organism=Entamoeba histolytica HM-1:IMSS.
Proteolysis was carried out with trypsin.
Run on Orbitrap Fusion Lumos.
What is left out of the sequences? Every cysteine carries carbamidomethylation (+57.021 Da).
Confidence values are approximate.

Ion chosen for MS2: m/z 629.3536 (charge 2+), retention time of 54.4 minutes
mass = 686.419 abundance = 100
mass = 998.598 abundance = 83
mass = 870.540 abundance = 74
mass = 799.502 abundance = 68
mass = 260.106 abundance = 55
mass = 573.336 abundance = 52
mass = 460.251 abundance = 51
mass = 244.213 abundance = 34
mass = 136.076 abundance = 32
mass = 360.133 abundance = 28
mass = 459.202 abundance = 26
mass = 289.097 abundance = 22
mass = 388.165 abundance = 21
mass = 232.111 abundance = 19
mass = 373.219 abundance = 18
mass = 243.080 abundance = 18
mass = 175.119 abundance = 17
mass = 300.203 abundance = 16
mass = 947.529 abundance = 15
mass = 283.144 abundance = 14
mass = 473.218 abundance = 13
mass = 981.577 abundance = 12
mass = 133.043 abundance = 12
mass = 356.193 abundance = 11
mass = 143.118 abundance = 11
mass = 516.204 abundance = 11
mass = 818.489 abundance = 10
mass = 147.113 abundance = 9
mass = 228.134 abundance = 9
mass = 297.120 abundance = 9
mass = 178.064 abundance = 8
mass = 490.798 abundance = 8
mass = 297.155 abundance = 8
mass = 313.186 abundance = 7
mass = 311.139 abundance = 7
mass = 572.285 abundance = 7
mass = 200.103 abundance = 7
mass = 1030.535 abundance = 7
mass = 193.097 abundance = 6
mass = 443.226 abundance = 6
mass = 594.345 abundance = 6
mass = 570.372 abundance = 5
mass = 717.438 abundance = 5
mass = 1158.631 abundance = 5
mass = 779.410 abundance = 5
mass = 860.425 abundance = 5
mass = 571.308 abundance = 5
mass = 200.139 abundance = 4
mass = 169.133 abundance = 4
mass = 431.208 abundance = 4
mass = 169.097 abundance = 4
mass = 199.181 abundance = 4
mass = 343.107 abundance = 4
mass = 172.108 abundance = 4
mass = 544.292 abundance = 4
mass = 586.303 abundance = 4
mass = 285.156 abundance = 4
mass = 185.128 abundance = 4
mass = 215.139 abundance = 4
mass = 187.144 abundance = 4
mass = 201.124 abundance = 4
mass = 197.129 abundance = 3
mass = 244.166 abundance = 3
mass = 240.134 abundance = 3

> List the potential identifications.
VCQAILLSPTR [near certain]

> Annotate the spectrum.
175.119 [y1] | 373.219 [y3] | 460.251 [y4] | 573.336 [y5] | 686.419 [y6] | 799.502 [y7] | 870.540 [y8] | 998.598 [y9] | 1158.631 [y10] | 260.106 [b2] | 388.165 [b3] | 459.202 [b4] | 572.285 [b5] | 356.193 [y3-NH3] | 443.226 [y4-NH3] | 981.577 [y9-NH3] | 490.798 [y9-H2O^2] | 571.308 [y10-NH3^2] | 232.111 [a2] | 431.208 [a4] | 544.292 [a5] | 172.108 [internal QA-CO] | 185.128 [internal AI] | 200.103 [internal QA] | 201.124 [internal LS] | 289.097 [internal CQ] | 313.186 [internal QAI] | 360.133 [internal CQA] | 473.218 [internal CQAI] | 133.043 [immonium C(cam)]
Probable co-eluting peptide: YFETFGPIRK (2+), giving 147.113 [y1] | 311.139 [b2] | 570.372 [y5] | 717.438 [y6] | 818.489 [y7] | 947.529 [y8]